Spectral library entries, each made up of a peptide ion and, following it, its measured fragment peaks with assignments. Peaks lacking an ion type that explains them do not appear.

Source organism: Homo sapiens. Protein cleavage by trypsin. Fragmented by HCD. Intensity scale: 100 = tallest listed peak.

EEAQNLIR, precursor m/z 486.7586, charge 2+
112.088 1 R-17 immonium
157.108 2 y1-18
158.092 9 y1-17
175.119 85 y1
183.076 9 internal EA-18
200.103 26 internal AQ
200.139 2 internal NL-28
201.087 1 internal EA
228.134 7 internal NL
231.098 17 a2
241.082 33 b2-18
243.109 3 internal QN
259.091 3 b2
271.177 7 y2-17
288.202 45 y2
311.134 6 internal EAQ-18
312.118 18 b3-18
314.145 3 internal AQN
329.146 6 internal EAQ
349.203 3 y6-17^2
401.286 37 y3
440.177 2 b4-18
498.305 14 y4-17
515.329 100 y4
554.222 3 b5-18
626.362 33 y5-17
643.388 30 y5
667.299 11 b6-18
697.401 10 y6-17
714.425 58 y6
Confidence in the match: 0.99